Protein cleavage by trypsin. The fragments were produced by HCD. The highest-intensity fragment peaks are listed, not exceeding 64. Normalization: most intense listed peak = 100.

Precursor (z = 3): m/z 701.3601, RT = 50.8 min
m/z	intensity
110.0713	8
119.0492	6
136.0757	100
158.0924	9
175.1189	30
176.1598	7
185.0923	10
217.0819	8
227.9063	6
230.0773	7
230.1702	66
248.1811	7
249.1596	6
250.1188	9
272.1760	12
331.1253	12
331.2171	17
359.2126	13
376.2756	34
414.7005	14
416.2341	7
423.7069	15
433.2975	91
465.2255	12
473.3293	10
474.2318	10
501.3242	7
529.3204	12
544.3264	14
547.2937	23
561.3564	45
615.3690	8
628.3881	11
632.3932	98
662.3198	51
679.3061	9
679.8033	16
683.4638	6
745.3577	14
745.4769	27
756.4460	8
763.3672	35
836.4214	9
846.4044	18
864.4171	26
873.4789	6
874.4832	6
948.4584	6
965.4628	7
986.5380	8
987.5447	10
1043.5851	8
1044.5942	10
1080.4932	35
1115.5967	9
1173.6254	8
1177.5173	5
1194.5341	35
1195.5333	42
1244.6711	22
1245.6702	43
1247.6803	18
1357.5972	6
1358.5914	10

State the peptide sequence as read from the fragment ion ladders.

For the precursor at m/z 701.3601 in charge state 3+, the neutral mass is 2101.058 Da.

With water plus a proton (19.018) as the starting point, the y ladder from the C-terminus reads:
y1 376.2756: +357.2578 = K(+229.16)
y2 433.2975: +57.0219 = G
y3 561.3564: +128.0589 = Q
y4 632.3932: +71.0368 = A
y5 745.4769: +113.0837 = L/I
Last y -> MH+ (whole peptide): 1356.59 = an unread stretch

b series, N-terminal end first, starting from the mass of a proton (1.007):
b1 331.2171: +330.2098 = T with the terminal +229.16
b3 547.2937: +216.0766 = maybe D + T, or E + S; order not shown
b4 662.3198: +115.0261 = D
b5 763.3672: +101.0474 = T
b6 864.4171: +101.0499 = T
b7 965.4628: +101.0457 = T
b8 1080.4932: +115.0304 = D
b9 1194.5341: +114.0409 = N
b10 1357.5972: +163.0631 = Y

The steps fix [+229.1629]-T{216.0766}DTTTDNYLAQGK[+229.1629], where a mass stands for residues that they leave open. Leu and Ile weigh the same, so both are written L.

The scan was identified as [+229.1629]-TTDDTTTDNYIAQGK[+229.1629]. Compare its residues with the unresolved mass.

TD accounts for the 216.0766 gap (calc. 216.075).
The whole peptide comes to 2101.058 Da, against 2101.058 measured.

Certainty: 99%
Identified fragments: imm Y (136.0757), internal TD (217.0819), internal DN (230.0773), intact tag (230.1702), internal TDN (331.1253), b1 (331.2171), y1 (376.2756), y2 (433.2975), y3-NH3 (544.3264), b3 (547.2937), y3 (561.3564), y4-NH3 (615.3690), y4 (632.3932), b4 (662.3198), b5-H2O (745.3577), y5 (745.4769), b5 (763.3672), a6 (836.4214), b6-H2O (846.4044), b6 (864.4171), b7 (965.4628), b8 (1080.4932), b9-NH3 (1177.5173), b9 (1194.5341), b9 M+1 (1195.5333), b10 (1357.5972)